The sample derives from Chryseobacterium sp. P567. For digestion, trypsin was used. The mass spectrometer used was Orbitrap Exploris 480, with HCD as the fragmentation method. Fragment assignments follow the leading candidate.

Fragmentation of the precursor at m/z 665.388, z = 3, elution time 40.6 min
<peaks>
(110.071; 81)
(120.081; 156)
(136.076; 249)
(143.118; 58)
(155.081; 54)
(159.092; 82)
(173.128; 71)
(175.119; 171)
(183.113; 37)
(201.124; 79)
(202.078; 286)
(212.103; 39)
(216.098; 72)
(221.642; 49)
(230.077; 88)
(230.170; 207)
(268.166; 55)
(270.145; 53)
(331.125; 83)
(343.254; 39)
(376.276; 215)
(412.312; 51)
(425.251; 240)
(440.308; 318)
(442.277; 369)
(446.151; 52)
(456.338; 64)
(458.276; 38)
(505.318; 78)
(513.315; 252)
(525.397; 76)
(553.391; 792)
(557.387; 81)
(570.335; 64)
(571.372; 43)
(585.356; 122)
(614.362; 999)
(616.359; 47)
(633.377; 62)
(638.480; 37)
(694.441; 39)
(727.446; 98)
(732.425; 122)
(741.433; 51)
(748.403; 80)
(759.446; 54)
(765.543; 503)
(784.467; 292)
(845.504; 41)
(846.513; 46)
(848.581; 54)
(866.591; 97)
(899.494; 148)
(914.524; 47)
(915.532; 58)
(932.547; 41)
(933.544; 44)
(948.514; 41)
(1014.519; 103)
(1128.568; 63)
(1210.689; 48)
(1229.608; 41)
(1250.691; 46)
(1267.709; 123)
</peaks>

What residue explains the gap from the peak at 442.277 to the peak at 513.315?
The two peaks differ by 71.038; this matches alanine (A), residue mass 71.037.

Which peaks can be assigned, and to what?
- 155.08: int PG
- 173.13: int VT-CO
- 175.12: y1
- 183.11: int VT-H2O
- 201.12: int VT
- 216.10: int TN
- 221.64: y4++
- 230.08: int ND
- 230.17: tag ion
- 268.17: int PGI
- 270.15: int TAP
- 331.13: int TND
- 412.31: a2
- 425.25: y4-NH3
- 440.31: b2
- 442.28: y4
- 446.15: int TNDD
- 513.32: y5
- 525.40: a3
- 553.39: b3
- 614.36: y6
- 727.45: y7
- 765.54: b5
- 784.47: y8
- 848.58: b6-H2O
- 866.59: b6
- 899.49: y9
- 1014.52: y10
- 1128.57: y11
- 1210.69: b9
- 1229.61: y12
- 1250.69: b10-NH3
- 1267.71: b10

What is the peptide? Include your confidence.
[+229.1629]-PLILVTNDDGITAPGIR
Confidence in the match: 99%
Lower-ranked matches: none

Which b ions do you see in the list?
b2, b3, b5, b6, b9 and b10.

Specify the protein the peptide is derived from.
5'-nucleotidase SurE (surE, A0AAD0YXV2, Chryseobacterium indologenes), residues 4 to 20; it is shared, with other genes numbering 1.